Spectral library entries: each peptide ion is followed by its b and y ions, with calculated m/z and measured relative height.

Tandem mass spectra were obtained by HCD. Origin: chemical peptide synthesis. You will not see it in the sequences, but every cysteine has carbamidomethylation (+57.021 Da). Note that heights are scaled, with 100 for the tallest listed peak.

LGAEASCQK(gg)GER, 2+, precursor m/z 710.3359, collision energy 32
171.113 : 28 (b2)
175.119 : 13 (y1)
242.150 : 24 (b3)
304.162 : 6 (y2)
361.183 : 37 (y3)
371.193 : 13 (b4)
525.243 : 15 (y8(2+))
589.765 : 7 (y9(2+))
603.321 : 26 (y4)
625.283 : 14 (y10(2+))
653.794 : 19 (y11(2+))
731.379 : 17 (y5)
891.410 : 41 (y6)
978.442 : 100 (y7)
1049.479 : 92 (y8)
1178.522 : 19 (y9)
1306.580 : 9 (y11)

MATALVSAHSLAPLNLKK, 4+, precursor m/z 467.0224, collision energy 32
147.113 : 27 (y1)
203.085 : 67 (b2)
275.208 : 30 (y2)
304.133 : 18 (b3)
356.739 : 47 (y6(2+))
374.233 : 5 (y10(3+))
388.292 : 15 (y3)
392.258 : 4 (y7(2+))
459.945 : 4 (y13(3+))
502.335 : 52 (y4)
560.846 : 55 (y10(2+))
577.305 : 8 (b12(2+))
596.364 : 20 (y11(2+))
615.419 : 18 (y5)
639.880 : 73 (y12(2+))
689.414 : 100 (y13(2+))
712.472 : 97 (y6)
745.956 : 96 (y14(2+))
781.475 : 61 (y15(2+))
783.509 : 51 (y7)
831.999 : 5 (y16(2+))
896.593 : 28 (y8)
983.625 : 58 (y9)
1120.684 : 18 (y10)
1191.721 : 4 (y11)
1278.753 : 4 (y12)

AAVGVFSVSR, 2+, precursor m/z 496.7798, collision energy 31
143.081 : 18 (b2)
175.119 : 5 (y1)
242.150 : 8 (b3)
262.151 : 4 (y2)
298.164 : 1 (y5(2+))
299.171 : 20 (b4)
347.698 : 3 (y6(2+))
361.219 : 4 (y3)
398.240 : 4 (b5)
425.743 : 3 (y8(2+))
448.251 : 25 (y4)
595.320 : 79 (y5)
694.388 : 19 (y6)
751.410 : 100 (y7)
850.478 : 22 (y8)
921.515 : 1 (y9)

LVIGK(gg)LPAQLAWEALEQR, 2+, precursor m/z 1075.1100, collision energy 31
175.119 : 3 (y1)
213.160 : 13 (b2)
303.178 : 8 (y2)
326.244 : 4 (b3)
383.265 : 3 (b4)
432.220 : 5 (y3)
545.304 : 4 (y4)
616.341 : 10 (y5)
625.403 : 20 (b5)
706.370 : 3 (y12(2+))
738.487 : 34 (b6)
745.384 : 8 (y6)
762.912 : 4 (y13(2+))
883.981 : 2 (y14(2+))
906.577 : 2 (b8)
912.492 : 6 (y15(2+))
931.463 : 11 (y7)
969.034 : 7 (y16(2+))
1002.500 : 14 (y8)
1034.636 : 2 (b9)
1115.584 : 9 (y9)
1147.720 : 2 (b10)
1218.757 : 2 (b11)
1243.643 : 6 (y10)
1314.680 : 4 (y11)
1411.733 : 100 (y12)
1524.817 : 18 (y13)
1766.955 : 1 (y14)
1823.976 : 2 (y15)

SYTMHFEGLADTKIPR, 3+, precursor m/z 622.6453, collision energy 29
175.119 : 21 (y1)
251.103 : 36 (b2)
257.179 : 5 (y4(2+))
272.172 : 40 (y2)
307.703 : 79 (y5(2+))
352.150 : 31 (b3)
365.216 : 18 (y6(2+))
385.256 : 53 (y3)
400.735 : 27 (y7(2+))
457.277 : 4 (y8(2+))
485.788 : 19 (y9(2+))
513.351 : 28 (y4)
550.309 : 11 (y10(2+))
620.250 : 14 (b5)
623.843 : 47 (y11(2+))
692.373 : 100 (y12(2+))
729.425 : 54 (y6)
757.893 : 30 (y13(2+))
797.882 : 6 (b14(2+))
800.462 : 37 (y7)
808.417 : 65 (y14(2+))
846.409 : 5 (b15(2+))
896.361 : 9 (b7)
953.382 : 28 (b8)
970.568 : 18 (y9)
1066.466 : 14 (b9)
1099.611 : 17 (y10)
1137.503 : 10 (b10)
1246.679 : 16 (y11)
1252.530 : 21 (b11)